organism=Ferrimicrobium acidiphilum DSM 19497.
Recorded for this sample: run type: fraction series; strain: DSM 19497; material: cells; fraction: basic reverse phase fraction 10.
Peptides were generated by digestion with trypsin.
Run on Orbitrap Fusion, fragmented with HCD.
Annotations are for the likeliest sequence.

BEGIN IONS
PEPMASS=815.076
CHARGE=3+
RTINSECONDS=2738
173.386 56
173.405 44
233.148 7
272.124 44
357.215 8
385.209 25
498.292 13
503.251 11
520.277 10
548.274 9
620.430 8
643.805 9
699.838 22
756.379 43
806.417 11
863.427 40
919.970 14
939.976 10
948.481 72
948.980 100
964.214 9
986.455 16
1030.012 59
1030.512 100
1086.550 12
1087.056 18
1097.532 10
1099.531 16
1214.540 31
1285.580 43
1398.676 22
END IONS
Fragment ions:
756.379 → y7
1214.540 → y11
1285.580 → y12 +A
1398.676 → y13 +I
699.838 → y13^2
863.427 → y16^2 +DVL
919.970 → y17^2 +L
1030.012 → y19^2 +YG
1086.550 → y20^2 +L
272.124 → b3 +AAE
385.209 → b4 +L
548.274 → b5 +Y
948.481 → b18^2
939.976 → y18-17^2
357.215 → a4
520.277 → a5
948.980 → b18^2+i
1030.512 → y19^2+i
1087.056 → y20^2+i
Assignment: AAELYGLDVLIADIDDHAANSTR (99%)
Molecular formula: C105H167N29O38 | Theoretical neutral mass: 2442.2027 Da | Cleavages seen: 10 of 22 | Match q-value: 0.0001 | Taxon: Ferrimicrobium acidiphilum | Order not shown by the fragments: A1-E3, D8-L10, D13-D16, H17-A18, A19-R23